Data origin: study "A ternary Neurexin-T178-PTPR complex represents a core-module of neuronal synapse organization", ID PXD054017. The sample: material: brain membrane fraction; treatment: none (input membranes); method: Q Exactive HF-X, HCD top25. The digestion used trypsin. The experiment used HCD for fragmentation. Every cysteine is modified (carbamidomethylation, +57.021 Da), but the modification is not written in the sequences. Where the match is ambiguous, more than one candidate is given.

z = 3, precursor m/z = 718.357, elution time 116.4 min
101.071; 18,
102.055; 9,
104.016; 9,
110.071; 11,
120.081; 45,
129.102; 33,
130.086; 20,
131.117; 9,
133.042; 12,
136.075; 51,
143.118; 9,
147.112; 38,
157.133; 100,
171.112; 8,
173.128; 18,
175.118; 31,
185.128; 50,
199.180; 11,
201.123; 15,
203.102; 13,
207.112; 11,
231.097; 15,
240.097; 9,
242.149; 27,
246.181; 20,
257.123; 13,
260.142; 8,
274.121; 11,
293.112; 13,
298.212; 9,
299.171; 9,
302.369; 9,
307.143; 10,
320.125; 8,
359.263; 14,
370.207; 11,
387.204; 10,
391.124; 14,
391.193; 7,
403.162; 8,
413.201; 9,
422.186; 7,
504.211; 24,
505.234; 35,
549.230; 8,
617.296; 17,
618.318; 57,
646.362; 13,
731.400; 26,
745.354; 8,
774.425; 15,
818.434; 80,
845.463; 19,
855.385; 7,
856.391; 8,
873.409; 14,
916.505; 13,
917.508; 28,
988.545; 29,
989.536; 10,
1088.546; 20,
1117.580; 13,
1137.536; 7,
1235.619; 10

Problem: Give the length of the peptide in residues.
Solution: 18 residues.

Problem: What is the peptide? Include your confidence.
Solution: TECLIQQYEAVSLLNSER
Match confidence: firm, 99%

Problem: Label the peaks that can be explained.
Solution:
101.07,Q immonium
102.06,E immonium
133.04,C(cam) immonium
136.08,Y immonium
175.12,y1
203.10,a2
231.10,b2
370.21,internal IQQ
387.20,internal CLI
391.12,b3
391.19,y3
403.16,internal ECL
504.21,b4
505.23,y4
549.23,internal QQYE
617.30,b5
618.32,y5
731.40,y6
745.35,b6
818.43,y7
856.39,b7-NH3
873.41,b7
917.51,y8
988.55,y9
989.54,y9+i
1117.58,y10
Looks chimeric with: LSFGDAAQTLWAR, charge 2, m/z 718.37; its peaks: b2 201.12, y5 646.36, y6 774.43, y7 845.46, y8 916.51, y10 1088.55, y11 1235.62